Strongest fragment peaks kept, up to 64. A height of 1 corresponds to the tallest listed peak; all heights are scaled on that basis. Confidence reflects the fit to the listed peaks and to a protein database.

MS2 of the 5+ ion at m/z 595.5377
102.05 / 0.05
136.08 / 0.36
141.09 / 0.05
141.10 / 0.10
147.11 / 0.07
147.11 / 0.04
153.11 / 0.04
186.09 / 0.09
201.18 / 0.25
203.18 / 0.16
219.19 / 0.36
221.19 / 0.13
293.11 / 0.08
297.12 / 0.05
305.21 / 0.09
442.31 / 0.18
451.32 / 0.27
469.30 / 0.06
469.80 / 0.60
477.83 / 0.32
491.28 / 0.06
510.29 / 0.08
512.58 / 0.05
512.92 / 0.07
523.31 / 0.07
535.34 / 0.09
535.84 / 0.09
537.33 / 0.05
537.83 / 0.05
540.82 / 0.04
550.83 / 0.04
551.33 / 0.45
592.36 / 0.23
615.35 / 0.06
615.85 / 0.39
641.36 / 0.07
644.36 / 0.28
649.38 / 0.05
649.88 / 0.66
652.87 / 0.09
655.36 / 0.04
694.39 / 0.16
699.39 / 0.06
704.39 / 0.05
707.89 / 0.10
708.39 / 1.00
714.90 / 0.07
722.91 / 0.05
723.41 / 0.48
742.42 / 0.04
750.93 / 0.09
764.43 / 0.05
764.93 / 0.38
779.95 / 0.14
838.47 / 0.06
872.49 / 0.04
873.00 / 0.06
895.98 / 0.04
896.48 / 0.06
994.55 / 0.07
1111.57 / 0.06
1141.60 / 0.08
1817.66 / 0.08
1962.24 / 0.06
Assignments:
451.32	y1 +K[iTRAQ8plex]
442.31	y2²⁺ +K[iTRAQ8plex]
477.83	y3²⁺ +A
535.34	y4²⁺ +D
592.36	y5²⁺ +N
649.88	y6²⁺ +D
723.41	y7²⁺ +F
779.95	y8²⁺ +L
872.49	y10²⁺ +GQ
469.80	b4²⁺
551.33	b5²⁺ +Y
615.85	b6²⁺ +E
644.36	b7²⁺ +G
708.39	b8²⁺ +Q
764.93	b9²⁺ +L
838.47	b10²⁺ +F
895.98	b11²⁺ +D
641.36	y6-NH3²⁺
714.90	y7-NH3²⁺
699.39	b8-H2O²⁺
186.09	int. GQ
293.11	int. YE
102.05	immonium E
136.08	immonium Y
305.21	intact tag
535.84	y4²⁺ isotope
873.00	y10²⁺ isotope
896.48	b11²⁺ isotope
Peptide: [iTRAQ8plex]-SGGK[iTRAQ8plex]YEGQLFDNDAK[iTRAQ8plex]K[iTRAQ8plex]
Confidence in the match: 0.99
PTMs: an iTRAQ 8-plex tag on the N-terminus, an iTRAQ 8-plex tag on K4, an iTRAQ 8-plex tag on K15 and an iTRAQ 8-plex tag on K16
Chemical formula: C104[13C]28H213N33[15N]4O39
Calculated mass: 2972.6642 Da
Precursor error: -4.1 ppm
Neutral mass: 2972.652 Da
Order not fixed by the main ion series: S1-K4

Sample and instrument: Sample source (organism): Phaeodactylum tricornutum. For these measurements the instrument was LTQ Orbitrap Velos.